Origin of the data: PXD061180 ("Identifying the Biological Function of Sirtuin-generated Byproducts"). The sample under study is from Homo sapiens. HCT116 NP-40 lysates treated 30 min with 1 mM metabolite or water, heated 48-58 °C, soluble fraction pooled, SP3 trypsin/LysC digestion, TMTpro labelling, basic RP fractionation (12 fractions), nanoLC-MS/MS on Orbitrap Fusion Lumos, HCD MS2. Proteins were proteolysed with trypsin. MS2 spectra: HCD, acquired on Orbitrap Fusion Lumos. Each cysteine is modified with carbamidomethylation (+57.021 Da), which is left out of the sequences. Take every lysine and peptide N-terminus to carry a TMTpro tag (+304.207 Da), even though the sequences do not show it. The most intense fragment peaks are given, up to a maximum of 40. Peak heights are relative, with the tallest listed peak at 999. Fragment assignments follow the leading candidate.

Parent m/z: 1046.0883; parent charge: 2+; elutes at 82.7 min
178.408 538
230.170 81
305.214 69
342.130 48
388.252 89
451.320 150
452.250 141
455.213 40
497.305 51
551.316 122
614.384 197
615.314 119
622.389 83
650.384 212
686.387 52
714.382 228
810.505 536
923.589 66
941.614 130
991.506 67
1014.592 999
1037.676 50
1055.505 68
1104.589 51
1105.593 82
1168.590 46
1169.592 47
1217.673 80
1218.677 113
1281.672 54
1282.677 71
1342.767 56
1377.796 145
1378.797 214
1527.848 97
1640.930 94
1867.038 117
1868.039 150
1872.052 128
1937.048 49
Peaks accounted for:
| m/z | ion |
|---|---|
| 451.320 | y1 |
| 614.384 | y2 |
| 810.505 | y4 |
| 923.589 | y5 |
| 1377.796 | y9 |
| 452.250 | b1 |
| 615.314 | b2 |
| 714.382 | b3 |
| 1055.505 | b6 |
| 1168.590 | b7 |
| 1281.672 | b8 |
| 551.316 | b2-CH4SO |
| 650.384 | b3-CH4SO |
| 991.506 | b6-CH4SO |
| 1104.589 | b7-CH4SO |
| 1217.673 | b8-CH4SO |
| 686.387 | a3 |
| 342.130 | PED internal |
| 455.213 | PEDL internal |
| 305.214 | whole tag |
| 1169.592 | b7 isotope |
| 1218.677 | b8-CH4SO isotope |
| 1282.677 | b8 isotope |
| 1378.797 | y9 isotope |
Possible peptides: {"M[Oxidation]YVPEDLLPVYK": "firm, 99%"}
Formula: C86[13C]14H157N15[15N]4O26S
Calculated mass: 2090.1619 Da
Error: +0.1 ppm
Backbone bonds with an ion: 8 of 11
Source protein: Pyridoxal kinase (PDXK, O00764)
Residues: 126-137
Specificity: one end was not made by the enzyme